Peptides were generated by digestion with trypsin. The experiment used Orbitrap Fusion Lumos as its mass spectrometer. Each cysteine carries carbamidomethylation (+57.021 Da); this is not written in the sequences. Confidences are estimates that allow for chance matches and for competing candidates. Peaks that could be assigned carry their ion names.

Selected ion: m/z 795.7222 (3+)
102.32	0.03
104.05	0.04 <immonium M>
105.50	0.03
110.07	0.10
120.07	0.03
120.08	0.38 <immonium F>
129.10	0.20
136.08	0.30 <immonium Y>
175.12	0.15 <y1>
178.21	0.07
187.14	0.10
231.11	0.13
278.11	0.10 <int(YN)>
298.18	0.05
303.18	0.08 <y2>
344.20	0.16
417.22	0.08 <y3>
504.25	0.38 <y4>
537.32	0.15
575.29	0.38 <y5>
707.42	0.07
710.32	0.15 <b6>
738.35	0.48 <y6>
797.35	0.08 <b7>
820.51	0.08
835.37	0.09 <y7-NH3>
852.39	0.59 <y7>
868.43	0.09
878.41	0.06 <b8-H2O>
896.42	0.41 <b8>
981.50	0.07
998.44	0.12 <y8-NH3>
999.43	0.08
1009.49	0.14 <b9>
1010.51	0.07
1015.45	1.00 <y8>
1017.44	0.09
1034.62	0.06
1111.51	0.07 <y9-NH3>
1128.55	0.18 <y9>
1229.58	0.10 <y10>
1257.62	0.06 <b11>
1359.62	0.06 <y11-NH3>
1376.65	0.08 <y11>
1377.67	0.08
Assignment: STKFMDSVIFTLYNYASNQR
Est. probability: 99%
Other possibilities: none found
Modified residues: none
Molecular formula: C107H161N27O33S
Calculated monoisotopic mass: 2384.1471 Da
Intensity explained: 76%
Bonds covered: 14 of 19